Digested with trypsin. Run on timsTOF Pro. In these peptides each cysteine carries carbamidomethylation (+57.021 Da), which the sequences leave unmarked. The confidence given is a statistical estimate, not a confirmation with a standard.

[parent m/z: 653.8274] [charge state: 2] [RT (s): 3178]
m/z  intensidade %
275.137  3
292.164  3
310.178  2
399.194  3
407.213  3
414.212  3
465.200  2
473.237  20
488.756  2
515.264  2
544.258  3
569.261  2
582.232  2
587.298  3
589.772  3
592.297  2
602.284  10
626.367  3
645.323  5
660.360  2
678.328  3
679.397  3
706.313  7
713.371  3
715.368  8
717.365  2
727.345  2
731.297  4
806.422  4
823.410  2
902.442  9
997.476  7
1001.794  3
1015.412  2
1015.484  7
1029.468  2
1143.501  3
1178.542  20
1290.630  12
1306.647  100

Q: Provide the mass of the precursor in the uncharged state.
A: From (m/z − 1.00728) × 2 we get 1305.640 Da.

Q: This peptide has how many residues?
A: It contains 9 residues.

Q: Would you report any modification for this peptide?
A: None to report.

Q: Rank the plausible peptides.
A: KYNWLEYYK (99%)

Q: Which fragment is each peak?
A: 275.137 is b2-NH3 | 292.164 is b2 | 310.178 is y2 | 414.212 is int NWL | 473.237 is y3 | 569.261 is int LEYY | 589.772 is y8++ | 592.297 is b4 | 602.284 is y4 | 645.323 is precursor-NH3++ | 715.368 is y5 | 997.476 is b7 | 1015.484 is y7 | 1143.501 is b8-NH3 | 1178.542 is y8 | 1306.647 is precursor

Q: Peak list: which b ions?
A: b2, b4 and b7.